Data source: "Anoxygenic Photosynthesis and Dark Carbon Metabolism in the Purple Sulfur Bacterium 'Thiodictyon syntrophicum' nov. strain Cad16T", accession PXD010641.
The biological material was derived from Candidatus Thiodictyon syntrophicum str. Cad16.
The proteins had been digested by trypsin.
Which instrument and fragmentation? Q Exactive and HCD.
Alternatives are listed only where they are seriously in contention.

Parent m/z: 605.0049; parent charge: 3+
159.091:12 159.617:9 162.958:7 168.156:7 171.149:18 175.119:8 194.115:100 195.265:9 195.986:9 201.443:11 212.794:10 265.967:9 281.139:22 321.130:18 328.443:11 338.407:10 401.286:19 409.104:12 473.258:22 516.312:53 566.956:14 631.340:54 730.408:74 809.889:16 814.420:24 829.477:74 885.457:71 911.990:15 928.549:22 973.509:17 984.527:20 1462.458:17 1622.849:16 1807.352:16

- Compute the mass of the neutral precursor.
  In daltons, 1811.993, from (m/z − 1.00728) × 3.

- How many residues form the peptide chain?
  16 residues in total.

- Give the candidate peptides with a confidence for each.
  #1 FRNPLEGAVVVDDLIR [0.99]

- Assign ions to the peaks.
  y(1) 175.119, y(3) 401.286, y(4) 516.312, y(5) 631.340, y(6) 730.408, y(7) 829.477, y(8) 928.549, b(7) 814.420, b(8) 885.457, b(9) 984.527

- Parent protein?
  Glutamate--tRNA ligase (gltX, A0A2K8U3Z9), residues 140 to 155.

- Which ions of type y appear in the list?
  y1, y3, y4, y5, y6, y7 and y8.

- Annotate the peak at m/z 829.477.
  The peak at m/z 829.477 is assigned to y(7), which represents the last 7 residues (VVDDLIR), charge 1+.

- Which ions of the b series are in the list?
  b7, b8 and b9.